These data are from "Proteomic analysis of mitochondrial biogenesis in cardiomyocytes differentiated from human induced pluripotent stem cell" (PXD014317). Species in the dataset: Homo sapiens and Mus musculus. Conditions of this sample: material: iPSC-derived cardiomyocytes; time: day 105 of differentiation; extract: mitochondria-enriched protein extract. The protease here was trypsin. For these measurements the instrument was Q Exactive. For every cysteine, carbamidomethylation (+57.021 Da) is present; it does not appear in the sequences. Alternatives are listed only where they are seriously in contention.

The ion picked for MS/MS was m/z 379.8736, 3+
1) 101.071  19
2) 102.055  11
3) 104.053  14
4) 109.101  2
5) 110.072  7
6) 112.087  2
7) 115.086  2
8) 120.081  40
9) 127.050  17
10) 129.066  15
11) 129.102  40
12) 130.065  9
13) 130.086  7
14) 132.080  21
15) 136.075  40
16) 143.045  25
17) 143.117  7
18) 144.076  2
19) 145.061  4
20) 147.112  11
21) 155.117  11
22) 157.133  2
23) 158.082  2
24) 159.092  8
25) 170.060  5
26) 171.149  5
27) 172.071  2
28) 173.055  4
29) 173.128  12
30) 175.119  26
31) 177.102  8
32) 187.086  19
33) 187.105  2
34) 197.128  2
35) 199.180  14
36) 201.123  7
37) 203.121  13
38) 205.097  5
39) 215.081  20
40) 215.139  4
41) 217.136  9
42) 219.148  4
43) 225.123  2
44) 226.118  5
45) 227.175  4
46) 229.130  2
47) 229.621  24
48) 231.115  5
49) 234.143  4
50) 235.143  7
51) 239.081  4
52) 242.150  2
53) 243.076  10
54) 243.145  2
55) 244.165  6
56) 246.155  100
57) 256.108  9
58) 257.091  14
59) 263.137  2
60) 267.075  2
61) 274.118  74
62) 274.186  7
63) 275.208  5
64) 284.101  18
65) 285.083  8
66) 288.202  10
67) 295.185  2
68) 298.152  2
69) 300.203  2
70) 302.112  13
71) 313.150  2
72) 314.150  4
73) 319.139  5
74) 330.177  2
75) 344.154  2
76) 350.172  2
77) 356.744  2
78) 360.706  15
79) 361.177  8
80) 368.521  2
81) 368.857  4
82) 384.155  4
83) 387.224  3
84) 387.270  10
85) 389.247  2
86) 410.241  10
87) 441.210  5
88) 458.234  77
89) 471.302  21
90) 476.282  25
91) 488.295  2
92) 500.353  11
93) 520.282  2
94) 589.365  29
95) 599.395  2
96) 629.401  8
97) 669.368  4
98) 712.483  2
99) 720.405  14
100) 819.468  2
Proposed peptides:
1) NGFVMLSNKK (99%)
Mods: none
Share of listed intensity explained: 22%
Bond coverage: 8 of 9
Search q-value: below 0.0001
Neutral mass: 1136.599 Da
Peak assignments: {"120.081": "imm. F", "129.102": "y1-H2O", "589.365": "y5", "476.282": "y4", "360.706": "y6 2+", "720.405": "y6", "104.053": "imm. M", "302.112": "b3-NH3", "147.112": "y1", "410.241": "y7 2+", "130.086": "y1-NH3", "319.139": "b3", "275.208": "y2", "389.247": "y3", "172.071": "b2", "819.468": "y7", "144.076": "a2", "295.185": "y5 2+"}
Further peaks fit a co-eluting peptide: VYSLNDDLKPAKR, charge 4, m/z 380.46; its peaks: y1 175.119, b2 263.137, b3 350.172, y4 471.302, y5 599.395, y6 712.483